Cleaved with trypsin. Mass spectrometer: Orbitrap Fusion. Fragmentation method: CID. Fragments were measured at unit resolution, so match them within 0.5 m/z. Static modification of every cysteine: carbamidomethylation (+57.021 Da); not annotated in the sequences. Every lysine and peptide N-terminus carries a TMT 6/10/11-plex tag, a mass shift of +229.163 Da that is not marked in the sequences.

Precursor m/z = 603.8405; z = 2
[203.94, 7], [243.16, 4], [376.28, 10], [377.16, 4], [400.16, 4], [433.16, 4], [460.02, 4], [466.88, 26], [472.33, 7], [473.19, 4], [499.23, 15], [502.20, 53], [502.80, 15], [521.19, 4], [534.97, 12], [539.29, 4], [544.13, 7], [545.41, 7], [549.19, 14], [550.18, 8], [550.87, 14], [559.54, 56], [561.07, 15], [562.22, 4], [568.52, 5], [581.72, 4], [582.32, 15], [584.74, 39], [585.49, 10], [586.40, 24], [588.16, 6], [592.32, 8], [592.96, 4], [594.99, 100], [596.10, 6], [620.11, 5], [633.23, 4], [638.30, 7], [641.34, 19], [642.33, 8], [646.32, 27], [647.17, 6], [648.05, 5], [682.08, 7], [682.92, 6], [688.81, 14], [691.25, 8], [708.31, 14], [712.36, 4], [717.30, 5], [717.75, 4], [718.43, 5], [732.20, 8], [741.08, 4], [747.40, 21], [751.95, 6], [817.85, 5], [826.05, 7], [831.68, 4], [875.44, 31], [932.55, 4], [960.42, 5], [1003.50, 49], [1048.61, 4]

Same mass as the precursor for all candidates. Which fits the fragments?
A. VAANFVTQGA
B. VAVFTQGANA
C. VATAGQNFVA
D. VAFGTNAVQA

The answer is VAVFTQGANA, option B. Per candidate, the matched b and y ions number 6 for A, 11 for B, 1 for C and 2 for D.

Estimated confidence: 0.99
Peak labels: parent-H2O++ (594.99); b8+ (1003.50); b6+ (875.44); b4+ (646.32); b5+ (747.40); y6+ (561.07); b3+ (499.23); y7+ (708.31); y7-NH3+ (691.25); y6-NH3+ (544.13); y2+ (203.94); b4+ isotope (647.17); b2+ (400.16); y6+ isotope (562.22); b7+ (932.55)